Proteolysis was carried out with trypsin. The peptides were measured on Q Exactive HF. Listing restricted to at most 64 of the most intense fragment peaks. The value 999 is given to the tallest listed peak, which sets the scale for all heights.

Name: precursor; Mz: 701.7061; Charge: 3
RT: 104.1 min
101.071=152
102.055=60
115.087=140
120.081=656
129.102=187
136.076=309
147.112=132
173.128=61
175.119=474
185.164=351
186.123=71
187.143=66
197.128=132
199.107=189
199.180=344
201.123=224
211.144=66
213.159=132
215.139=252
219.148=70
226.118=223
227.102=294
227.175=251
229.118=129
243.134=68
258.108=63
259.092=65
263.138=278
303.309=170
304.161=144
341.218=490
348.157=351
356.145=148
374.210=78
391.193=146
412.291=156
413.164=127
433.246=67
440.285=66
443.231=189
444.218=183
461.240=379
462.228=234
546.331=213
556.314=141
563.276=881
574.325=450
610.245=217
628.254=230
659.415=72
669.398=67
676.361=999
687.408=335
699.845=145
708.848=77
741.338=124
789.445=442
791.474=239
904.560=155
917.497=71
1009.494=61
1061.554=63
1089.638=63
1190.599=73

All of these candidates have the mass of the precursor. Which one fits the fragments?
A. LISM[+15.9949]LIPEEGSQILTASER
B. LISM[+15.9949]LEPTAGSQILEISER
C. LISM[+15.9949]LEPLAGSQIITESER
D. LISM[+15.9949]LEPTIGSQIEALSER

A
Count the b and y ions that match: 15 for A, 6 for B, 7 for C and 6 for D.

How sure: firm, 99%
Fragment annotation:
| m/z | ion |
|---|---|
| 175.12 | y1 |
| 304.16 | y2 |
| 391.19 | y3 |
| 462.23 | y4 |
| 563.28 | y5 |
| 676.36 | y6 |
| 789.45 | y7 |
| 917.50 | y8 |
| 1061.55 | y10 |
| 1190.60 | y11 |
| 708.85 | y13++ |
| 227.18 | b2 |
| 461.24 | b4 |
| 574.33 | b5 |
| 687.41 | b6 |
| 444.22 | y4-H2O |
| 699.85 | y13-H2O++ |
| 443.23 | b4-H2O |
| 556.31 | b5-H2O |
| 669.40 | b6-H2O |
| 199.18 | a2 |
| 433.25 | a4 |
| 546.33 | a5 |
| 659.42 | a6 |
| 173.13 | int(IS-CO) |
| 187.14 | int(LT-CO) |
| 197.13 | int(LT-H2O) |
| 199.11 | int(PE-CO) |
| 201.12 | int(IS) |
| 211.14 | int(IP) |
| 215.14 | int(LT) |
| 227.10 | int(PE) |
| 259.09 | int(EE) |
| 348.16 | int(ISM[+15.9949]) |
| 356.15 | int(PEE) |
| 374.21 | int(M[+15.9949]LI) |
| 413.16 | int(PEEG) |
| 628.25 | int(PEEGSQ) |
| 101.07 | imm. Q |
| 102.06 | imm. E |